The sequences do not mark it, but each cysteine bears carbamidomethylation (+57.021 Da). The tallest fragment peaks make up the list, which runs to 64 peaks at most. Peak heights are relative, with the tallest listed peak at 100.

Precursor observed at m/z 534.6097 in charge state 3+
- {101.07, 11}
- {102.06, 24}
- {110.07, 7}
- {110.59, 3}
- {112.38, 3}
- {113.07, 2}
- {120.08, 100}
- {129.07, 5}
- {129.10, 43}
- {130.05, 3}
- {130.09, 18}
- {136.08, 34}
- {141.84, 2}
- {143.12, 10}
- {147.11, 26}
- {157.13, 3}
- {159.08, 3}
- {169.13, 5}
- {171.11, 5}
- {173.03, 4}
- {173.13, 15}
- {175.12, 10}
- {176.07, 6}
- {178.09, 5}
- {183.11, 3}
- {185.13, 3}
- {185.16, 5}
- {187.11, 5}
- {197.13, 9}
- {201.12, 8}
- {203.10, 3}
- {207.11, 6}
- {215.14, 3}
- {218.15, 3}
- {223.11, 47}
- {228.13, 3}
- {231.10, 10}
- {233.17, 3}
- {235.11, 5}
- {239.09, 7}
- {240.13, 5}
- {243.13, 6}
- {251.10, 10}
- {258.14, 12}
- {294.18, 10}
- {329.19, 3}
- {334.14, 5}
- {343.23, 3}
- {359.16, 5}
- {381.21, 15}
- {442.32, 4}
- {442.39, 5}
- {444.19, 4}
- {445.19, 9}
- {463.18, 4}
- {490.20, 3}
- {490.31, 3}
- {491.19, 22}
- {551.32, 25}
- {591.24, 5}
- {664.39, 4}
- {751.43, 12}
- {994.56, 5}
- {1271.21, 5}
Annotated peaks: 147.11 y1 +K, 294.18 y2 +F, 381.21 y3 +S, 551.32 y5 +GI, 751.43 y7 +SI, 251.10 b2 +SY, 129.10 y1-H2O, 130.09 y1-NH3, 334.14 b3-H2O, 463.18 b4-H2O, 591.24 b5-H2O, 223.11 a2, 143.12 IG-CO internal, 171.11 IG internal, 173.13 SI-CO internal, 183.11 SI-H2O internal, 201.12 SI internal, 203.10 TE-CO internal, 207.11 SF-CO internal, 215.14 LE-CO internal, 231.10 TE internal, 235.11 SF internal, 240.13 SIG-H2O internal, 243.13 LE internal, 258.14 SIG internal, 359.16 TEQ internal, 101.07 imm Q, 102.06 imm E, 120.08 imm F, 136.08 imm Y
Ranking:
  SYTEQLESIGISFK - 99%
Modified residues: none; Elemental formula: C72H112N16O25; Intensity explained: 74%; Bond coverage: 6 of 13; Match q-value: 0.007; From protein: Flavodoxin-like domain-containing protein (HMPREF9195_01454, A0AA87NLP7); Location: 61-74; Measured neutral mass: 1600.807 Da

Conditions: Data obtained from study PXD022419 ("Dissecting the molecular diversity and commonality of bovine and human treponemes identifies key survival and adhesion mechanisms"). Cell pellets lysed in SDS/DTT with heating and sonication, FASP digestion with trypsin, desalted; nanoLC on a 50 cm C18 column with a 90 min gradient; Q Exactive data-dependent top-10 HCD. Digestion was done with trypsin. Instrument | Q Exactive.